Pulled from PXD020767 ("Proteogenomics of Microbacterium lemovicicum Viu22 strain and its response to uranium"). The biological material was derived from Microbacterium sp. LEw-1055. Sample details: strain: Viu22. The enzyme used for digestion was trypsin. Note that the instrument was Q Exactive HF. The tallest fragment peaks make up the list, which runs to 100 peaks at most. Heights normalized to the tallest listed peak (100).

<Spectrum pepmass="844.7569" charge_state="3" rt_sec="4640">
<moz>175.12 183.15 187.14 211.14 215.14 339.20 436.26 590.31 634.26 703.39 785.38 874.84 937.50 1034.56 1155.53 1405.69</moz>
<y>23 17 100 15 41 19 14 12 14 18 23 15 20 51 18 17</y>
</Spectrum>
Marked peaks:
y1 175.12
internal PL-28 183.15
a2 187.14
internal PL 211.14
b2 215.14
internal PLQ 339.20
internal PPLQ 436.26
y5 590.31
y6 703.39
y8 937.50
y9 1034.56
Putative peptide: TIEPPLQAYDPGSEPPHLAAC[Carbamidomethyl]IR
Probability correct: 90%
Modifications: carbamidomethylation on C21; Elemental formula: C112H174N30O35S; Theoretical neutral mass: 2531.2479 Da; Matched intensity: 79%